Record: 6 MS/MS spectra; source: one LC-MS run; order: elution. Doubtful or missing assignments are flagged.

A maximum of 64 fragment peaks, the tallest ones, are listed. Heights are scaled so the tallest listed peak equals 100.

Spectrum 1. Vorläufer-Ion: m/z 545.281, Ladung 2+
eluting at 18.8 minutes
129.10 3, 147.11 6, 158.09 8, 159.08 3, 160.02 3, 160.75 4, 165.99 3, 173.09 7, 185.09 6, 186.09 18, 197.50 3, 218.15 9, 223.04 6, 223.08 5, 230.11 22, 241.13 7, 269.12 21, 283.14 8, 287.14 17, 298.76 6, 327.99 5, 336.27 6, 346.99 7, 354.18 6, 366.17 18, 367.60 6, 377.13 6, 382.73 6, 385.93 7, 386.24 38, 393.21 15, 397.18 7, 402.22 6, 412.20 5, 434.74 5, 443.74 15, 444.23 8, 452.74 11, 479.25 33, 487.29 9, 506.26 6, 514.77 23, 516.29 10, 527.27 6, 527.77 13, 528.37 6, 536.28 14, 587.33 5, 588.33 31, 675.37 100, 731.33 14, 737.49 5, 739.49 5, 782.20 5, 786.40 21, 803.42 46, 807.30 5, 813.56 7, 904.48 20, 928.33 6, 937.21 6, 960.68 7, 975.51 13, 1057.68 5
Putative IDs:
1. TAGGQQEALSK - 0.45
Precursor neutral mass: 1088.547 Da
What each peak is:
* 147.11 = y1 +K
* 675.37 = y6
* 803.42 = y7 +Q
* 402.22 = y7++
* 173.09 = b2 +TA
* 230.11 = b3 +G
* 287.14 = b4 +G
* 129.10 = y1-H2O
* 786.40 = y7-NH3
* 393.21 = y7-H2O++
* 269.12 = b4-H2O
* 397.18 = b5-H2O
* 536.28 = precursor-H2O++
* 186.09 = internal AGG

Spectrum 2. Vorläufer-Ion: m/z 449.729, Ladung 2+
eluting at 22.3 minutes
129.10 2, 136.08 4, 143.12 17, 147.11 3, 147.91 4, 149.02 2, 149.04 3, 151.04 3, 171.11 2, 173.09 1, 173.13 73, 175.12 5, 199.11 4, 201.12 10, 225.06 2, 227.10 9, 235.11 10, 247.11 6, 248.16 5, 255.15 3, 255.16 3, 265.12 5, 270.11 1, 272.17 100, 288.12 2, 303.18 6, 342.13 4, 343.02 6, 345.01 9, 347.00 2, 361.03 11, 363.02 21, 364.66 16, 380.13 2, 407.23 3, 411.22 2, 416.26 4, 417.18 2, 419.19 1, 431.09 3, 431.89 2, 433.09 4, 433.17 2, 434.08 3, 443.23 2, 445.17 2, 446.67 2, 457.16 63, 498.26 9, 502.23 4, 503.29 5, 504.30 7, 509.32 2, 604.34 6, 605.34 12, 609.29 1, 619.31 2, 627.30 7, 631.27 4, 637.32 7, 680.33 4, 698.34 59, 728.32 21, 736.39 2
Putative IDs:
1. SIAESYTK - 0.95
Chemical formula: C39H63N9O15 | Share of listed intensity explained: 31% | Precursor neutral mass: 897.443 Da
What each peak is:
* 147.11 = y1 +K
* 248.16 = y2 +T
* 411.22 = y3 +Y
* 498.26 = y4 +S
* 627.30 = y5 +E
* 698.34 = y6 +A
* 201.12 = b2 +SI
* 129.10 = y1-H2O
* 609.29 = y5-H2O
* 680.33 = y6-H2O
* 173.13 = a2
* 270.11 = internal AES-H2O
* 288.12 = internal AES
* 136.08 = imm. Y

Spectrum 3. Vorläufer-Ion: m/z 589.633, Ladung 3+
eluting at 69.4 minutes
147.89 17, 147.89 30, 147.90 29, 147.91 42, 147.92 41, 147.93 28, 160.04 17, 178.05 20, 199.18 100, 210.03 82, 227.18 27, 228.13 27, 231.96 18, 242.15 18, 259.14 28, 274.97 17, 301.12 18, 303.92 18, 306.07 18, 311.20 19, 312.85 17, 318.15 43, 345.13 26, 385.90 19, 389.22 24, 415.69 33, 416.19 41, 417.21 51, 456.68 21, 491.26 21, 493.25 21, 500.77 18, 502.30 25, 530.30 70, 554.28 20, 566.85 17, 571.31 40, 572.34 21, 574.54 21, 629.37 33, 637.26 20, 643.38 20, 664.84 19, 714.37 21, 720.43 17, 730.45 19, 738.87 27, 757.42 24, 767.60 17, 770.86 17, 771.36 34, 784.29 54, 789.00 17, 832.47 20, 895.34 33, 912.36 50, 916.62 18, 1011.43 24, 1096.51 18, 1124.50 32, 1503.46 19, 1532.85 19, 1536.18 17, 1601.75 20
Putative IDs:
1. ILPGYVLVQM(ox)NM(ox)NDK - 0.85
Chemical formula: C77H127N19O24S2 | Share of listed intensity explained: 34% | Precursor neutral mass: 1765.877 Da
What each peak is:
* 637.26 = y5
* 784.29 = y6 +M(ox)
* 912.36 = y7 +Q
* 456.68 = y7++
* 1011.43 = y8 +V
* 1124.50 = y9 +L
* 770.86 = y13++
* 227.18 = b2 +IL
* 643.38 = b6
* 895.34 = y7-NH3
* 199.18 = a2
* 318.15 = internal PGY
* 417.21 = internal PGYV
* 530.30 = internal PGYVL
* 629.37 = internal PGYVLV

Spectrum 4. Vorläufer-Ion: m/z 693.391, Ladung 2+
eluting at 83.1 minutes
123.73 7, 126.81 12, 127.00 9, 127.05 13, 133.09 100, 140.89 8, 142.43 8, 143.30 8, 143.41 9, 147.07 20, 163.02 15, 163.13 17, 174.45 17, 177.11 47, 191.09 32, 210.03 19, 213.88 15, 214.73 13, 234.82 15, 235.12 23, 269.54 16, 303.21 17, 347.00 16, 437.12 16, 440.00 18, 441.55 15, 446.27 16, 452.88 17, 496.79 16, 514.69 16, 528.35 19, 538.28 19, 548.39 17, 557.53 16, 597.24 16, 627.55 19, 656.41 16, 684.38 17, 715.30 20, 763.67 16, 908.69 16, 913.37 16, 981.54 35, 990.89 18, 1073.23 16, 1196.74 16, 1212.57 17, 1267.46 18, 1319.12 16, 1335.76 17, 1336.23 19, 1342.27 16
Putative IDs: no confident match
Precursor neutral mass: 1384.767 Da

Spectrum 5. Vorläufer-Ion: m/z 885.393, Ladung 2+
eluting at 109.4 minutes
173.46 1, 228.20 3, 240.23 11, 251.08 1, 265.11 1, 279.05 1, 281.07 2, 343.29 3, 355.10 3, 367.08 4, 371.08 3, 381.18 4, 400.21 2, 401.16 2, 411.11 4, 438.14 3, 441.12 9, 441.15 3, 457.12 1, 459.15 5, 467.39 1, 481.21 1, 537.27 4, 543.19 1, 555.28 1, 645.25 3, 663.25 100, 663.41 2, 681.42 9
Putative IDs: unknown
Precursor neutral mass: 1768.771 Da

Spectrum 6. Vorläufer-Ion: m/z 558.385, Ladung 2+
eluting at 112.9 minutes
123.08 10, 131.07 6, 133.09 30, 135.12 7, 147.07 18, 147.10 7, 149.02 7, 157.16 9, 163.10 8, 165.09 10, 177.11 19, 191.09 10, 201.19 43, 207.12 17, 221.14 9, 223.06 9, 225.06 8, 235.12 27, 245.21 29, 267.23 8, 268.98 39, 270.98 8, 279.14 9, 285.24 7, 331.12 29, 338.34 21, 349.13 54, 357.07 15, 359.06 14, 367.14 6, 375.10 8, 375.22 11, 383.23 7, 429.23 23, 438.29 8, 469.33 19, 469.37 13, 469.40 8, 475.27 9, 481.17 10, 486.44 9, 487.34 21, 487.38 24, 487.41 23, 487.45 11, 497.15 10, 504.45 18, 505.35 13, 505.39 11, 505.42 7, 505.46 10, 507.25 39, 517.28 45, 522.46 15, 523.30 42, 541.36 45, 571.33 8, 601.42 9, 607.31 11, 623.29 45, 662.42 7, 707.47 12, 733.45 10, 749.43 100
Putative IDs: unidentified
Precursor neutral mass: 1114.755 Da

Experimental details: Sample organism: Dehalococcoides mccartyi CBDB1. The study examines how the proteome and the lysine acetylome of the organohalide-respiring bacterium Dehalococcoides mccartyi strain CBDB1 change across growth phases when it grows on 1,2,3-trichlorobenzene. Triplicate cultures were harvested in exponential and stationary phase. A second experiment also covered the inoculum and a control culture without electron acceptor, alongside transcript quantification of reductive dehalogenase genes. Sample details: strain: CBDB1; material: cells; medium: carbonate-buffered synthetic medium with acetate, hydrogen and 1,2,3-trichlorobenzene. Digested with trypsin.